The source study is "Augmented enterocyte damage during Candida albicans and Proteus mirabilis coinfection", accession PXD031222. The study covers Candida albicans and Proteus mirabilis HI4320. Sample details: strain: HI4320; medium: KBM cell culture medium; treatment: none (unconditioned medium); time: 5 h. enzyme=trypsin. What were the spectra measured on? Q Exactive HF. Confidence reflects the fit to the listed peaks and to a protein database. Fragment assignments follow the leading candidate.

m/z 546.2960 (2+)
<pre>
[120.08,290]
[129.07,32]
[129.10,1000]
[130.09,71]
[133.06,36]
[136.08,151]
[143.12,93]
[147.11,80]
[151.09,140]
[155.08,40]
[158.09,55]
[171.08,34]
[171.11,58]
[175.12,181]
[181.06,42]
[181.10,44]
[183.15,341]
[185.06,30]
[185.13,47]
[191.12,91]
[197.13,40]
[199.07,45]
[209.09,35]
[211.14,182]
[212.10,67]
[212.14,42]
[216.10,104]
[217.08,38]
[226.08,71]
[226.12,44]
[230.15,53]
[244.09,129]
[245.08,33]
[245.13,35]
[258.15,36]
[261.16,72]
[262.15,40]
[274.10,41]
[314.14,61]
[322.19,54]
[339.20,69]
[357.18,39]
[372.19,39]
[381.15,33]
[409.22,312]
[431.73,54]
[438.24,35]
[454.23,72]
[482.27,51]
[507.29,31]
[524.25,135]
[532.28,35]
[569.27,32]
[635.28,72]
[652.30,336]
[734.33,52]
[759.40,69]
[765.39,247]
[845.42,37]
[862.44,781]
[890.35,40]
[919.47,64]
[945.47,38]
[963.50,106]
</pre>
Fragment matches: 175.12 is y1+, 262.15 is y2+, 409.22 is y3+, 524.25 is y4+, 652.30 is y5+, 765.39 is y6+, 862.44 is y7+, 431.73 is y7++, 963.50 is y8+, 230.15 is b2+, 158.09 is y1-NH3+, 245.13 is y2-NH3+, 635.28 is y5-NH3+, 845.42 is y7-NH3+, 212.14 is b2-H2O+, 183.15 is PL-CO internal, 211.14 is PL internal, 216.10 is QD-CO internal, 244.09 is QD internal, 339.20 is PLQ internal, 357.18 is LQD internal, 454.23 is PLQD internal, 120.08 is immonium F
Putative IDs:
  KTPLQDFSR: confident
Molecular formula: C48H78N14O15; Calculated mass: 1090.5771 Da; Intensity explained: 54%; Bonds covered: 8 of 8; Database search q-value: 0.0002; From protein: DNA gyrase subunit A (gyrA, B4EZ29); Location: 658-666; Organism: Proteus mirabilis; Measured neutral mass: 1090.577 Da; Order not shown by the fragments: none